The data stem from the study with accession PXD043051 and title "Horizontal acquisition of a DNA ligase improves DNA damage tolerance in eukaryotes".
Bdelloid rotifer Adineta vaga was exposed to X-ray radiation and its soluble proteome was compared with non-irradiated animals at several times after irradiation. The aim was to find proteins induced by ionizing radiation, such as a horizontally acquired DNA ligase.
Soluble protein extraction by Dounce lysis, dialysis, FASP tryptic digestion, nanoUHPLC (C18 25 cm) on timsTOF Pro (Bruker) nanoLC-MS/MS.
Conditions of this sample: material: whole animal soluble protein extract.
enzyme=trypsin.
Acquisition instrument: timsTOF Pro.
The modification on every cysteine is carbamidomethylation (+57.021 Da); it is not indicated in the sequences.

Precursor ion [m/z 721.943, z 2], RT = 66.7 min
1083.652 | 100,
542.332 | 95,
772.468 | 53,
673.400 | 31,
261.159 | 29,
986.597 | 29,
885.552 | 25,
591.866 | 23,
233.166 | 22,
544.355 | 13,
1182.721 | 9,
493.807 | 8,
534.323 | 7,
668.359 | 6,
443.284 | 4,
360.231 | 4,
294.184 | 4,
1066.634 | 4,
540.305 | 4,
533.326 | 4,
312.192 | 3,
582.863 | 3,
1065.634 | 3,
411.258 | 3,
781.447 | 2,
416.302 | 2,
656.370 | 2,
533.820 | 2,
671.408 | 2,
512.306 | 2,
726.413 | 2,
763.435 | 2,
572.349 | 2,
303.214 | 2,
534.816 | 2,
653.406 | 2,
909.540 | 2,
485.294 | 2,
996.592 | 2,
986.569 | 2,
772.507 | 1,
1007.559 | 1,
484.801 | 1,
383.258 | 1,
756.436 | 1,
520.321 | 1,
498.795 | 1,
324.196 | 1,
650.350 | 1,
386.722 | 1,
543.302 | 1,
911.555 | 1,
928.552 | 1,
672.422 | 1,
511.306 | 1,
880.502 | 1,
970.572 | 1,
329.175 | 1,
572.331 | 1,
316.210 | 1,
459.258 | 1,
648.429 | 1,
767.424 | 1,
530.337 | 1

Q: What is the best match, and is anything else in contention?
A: FLVPTIVEQLKR
Match probability: 0.99

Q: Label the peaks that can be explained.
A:
233.166 a2
261.159 b2
294.184 int. PTI-H2O
303.214 y2
312.192 int. PTI
360.231 b3
411.258 int. LVPT
416.302 y3
443.284 y7++
484.801 y8-H2O++
485.294 y8-NH3++
493.807 y8++
533.326 y9-H2O++
533.820 y9-NH3++
540.305 int. PTIVE
542.332 y9++
544.355 y4
582.863 y10-H2O++
591.866 y10++
653.406 b6-H2O
656.370 y5-NH3
668.359 int. PTIVEQ
671.408 b6
673.400 y5
772.468 y6
885.552 y7
986.597 y8
1065.634 y9-H2O
1066.634 y9-NH3
1083.652 y9
1182.721 y10

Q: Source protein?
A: mannitol 2-dehydrogenase (EDS130_LOCUS4136, A0A813RMJ5, Adineta ricciae), residues 392 to 403 (shared; other genes: 7).

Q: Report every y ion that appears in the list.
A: y2, y3, y4, y5, y6, y7, y8, y9 and y10.